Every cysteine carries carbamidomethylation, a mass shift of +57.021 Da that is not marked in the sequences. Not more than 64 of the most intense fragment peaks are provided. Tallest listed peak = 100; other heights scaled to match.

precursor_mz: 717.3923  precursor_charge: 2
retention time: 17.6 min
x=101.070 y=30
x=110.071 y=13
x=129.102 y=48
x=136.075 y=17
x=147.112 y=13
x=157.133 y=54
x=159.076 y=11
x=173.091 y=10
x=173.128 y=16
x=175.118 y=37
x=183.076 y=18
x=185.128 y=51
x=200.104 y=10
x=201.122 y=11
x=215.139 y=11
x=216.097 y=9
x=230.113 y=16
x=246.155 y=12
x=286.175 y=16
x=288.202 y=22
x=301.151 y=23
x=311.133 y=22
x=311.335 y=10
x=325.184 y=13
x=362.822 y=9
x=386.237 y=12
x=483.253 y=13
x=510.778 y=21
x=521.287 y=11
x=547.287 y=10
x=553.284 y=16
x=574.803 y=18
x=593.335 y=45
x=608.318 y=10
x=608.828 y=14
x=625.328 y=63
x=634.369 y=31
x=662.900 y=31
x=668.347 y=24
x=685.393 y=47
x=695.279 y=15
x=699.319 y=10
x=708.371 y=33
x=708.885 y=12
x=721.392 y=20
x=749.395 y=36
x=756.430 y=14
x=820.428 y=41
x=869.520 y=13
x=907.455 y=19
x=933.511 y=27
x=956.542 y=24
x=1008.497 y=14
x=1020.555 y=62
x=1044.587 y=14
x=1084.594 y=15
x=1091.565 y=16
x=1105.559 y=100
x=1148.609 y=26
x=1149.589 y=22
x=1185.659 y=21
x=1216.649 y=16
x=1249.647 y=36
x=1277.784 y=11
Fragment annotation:
175.12,y1+
521.29,y4+
634.37,y5+
749.40,y6+
820.43,y7+
933.51,y8+
1020.56,y9+
510.78,y9++
1148.61,y11+
574.80,y11++
1249.65,y12+
625.33,y12++
185.13,b2+
286.18,b3+
685.39,b8+
756.43,y7-CH4SO+
869.52,y8-CH4SO+
1185.66,y12-CH4SO+
593.34,y12-CH4SO++
325.18,b4-H2O+
483.25,b6-H2O+
157.13,a2+
708.89,prec-NH3++
159.08,int TG
173.13,int SL-CO
201.12,int SL
215.14,int IT
216.10,int GAS
230.11,int TGA
Plausible peptides:
1. AITGASLADIM[+15.9949]AKR, 99%
PTMs: oxidation on M11 | Precursor mass error: -0.5 ppm | Bonds covered: 9 of 13 | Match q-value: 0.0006 | Source protein: Large ribosomal subunit protein eL24 (RPL24, P83731) | Location: 81-94 | Order taken from the database: A1-I2, G4-A5, M11-K13

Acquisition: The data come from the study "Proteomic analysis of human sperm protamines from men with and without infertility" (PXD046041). Species of origin: Homo sapiens. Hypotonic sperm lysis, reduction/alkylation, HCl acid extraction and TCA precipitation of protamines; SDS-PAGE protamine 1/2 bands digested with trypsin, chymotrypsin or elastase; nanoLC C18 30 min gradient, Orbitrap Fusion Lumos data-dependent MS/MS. Recorded for this sample: material: sperm; extract: acid-extracted protamines, gel bands of protamine 1 and 2. Cleavage enzyme: trypsin. Data were collected on Orbitrap Fusion Lumos.